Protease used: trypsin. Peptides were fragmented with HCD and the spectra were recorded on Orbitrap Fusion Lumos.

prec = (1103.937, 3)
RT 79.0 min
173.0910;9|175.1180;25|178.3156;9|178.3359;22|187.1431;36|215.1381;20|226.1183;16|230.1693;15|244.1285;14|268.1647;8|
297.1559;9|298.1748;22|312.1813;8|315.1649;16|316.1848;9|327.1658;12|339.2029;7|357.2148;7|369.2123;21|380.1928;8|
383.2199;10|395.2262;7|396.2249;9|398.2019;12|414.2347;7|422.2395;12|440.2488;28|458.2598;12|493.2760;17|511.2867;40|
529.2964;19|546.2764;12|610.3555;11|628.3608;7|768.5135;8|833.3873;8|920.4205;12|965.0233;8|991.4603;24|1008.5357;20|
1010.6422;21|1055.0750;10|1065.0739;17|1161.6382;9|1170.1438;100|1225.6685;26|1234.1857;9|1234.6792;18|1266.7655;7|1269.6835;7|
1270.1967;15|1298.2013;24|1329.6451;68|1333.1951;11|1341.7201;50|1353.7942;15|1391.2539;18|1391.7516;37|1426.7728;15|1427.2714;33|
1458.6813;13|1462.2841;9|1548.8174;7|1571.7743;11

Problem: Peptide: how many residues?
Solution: Number of residues: 30.

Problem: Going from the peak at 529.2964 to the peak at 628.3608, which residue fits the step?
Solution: Taking the difference yields 99.0644, in agreement with valine (V), residue mass 99.0684.

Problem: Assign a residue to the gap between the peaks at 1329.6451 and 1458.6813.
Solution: Observed 129.0362, residue mass 129.0426, matched to glutamate (E).

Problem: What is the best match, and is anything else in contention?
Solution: TLTAAAVSGAQPILSK(+229.16)LEPQIASASEYAHR
Reliability: confident, 99%
Close rivals: none found

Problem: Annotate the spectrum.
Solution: int(TA) at 173.0910, y1 at 175.1180, a2 at 187.1431, b2 at 215.1381, int(QP) at 226.1183, intact tag at 230.1693, int(TAA) at 244.1285, int(AQP) at 297.1559, b3-H2O at 298.1748, y2 at 312.1813, int(TAAA) at 315.1649, b3 at 316.1848, int(QPI) at 339.2029, int(LTAA) at 357.2148, b4-H2O at 369.2123, b5-H2O at 440.2488, b5 at 458.2598, b6-H2O at 511.2867, b6 at 529.2964, y4 at 546.2764, b7-H2O at 610.3555, b7 at 628.3608, int(PILSK(+229.16)) at 768.5135, y7 at 833.3873, y8 at 920.4205, y15 2+ at 965.0233, y9 at 991.4603, y16 2+ at 1008.5357, y17 2+ at 1065.0739, y19-NH3 2+ at 1161.6382, y19 2+ at 1170.1438, y20-NH3 2+ at 1225.6685, y20 2+ at 1234.1857, y20 2+ 13C at 1234.6792, y21 2+ at 1269.6835, y22 2+ at 1298.2013, y12 at 1329.6451, y23-NH3 2+ at 1333.1951, y23 2+ at 1341.7201, y24 2+ at 1391.2539, y24 2+ 13C at 1391.7516, y25 2+ at 1426.7728, y25 2+ 13C at 1427.2714, y13 at 1458.6813, y26 2+ at 1462.2841, y14 at 1571.7743

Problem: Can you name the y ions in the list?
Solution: y1, y2, y4, y7, y8, y9, y12, y13, y14, y15, y16, y17, y19, y20, y21, y22, y23, y24, y25 and y26.

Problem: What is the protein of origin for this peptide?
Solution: Perilipin-3 (PLIN3, O60664), residues 69 to 98.

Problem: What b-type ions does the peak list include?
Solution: b2, b3, b5, b6 and b7.

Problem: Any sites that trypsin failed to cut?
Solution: 1, namely after K16.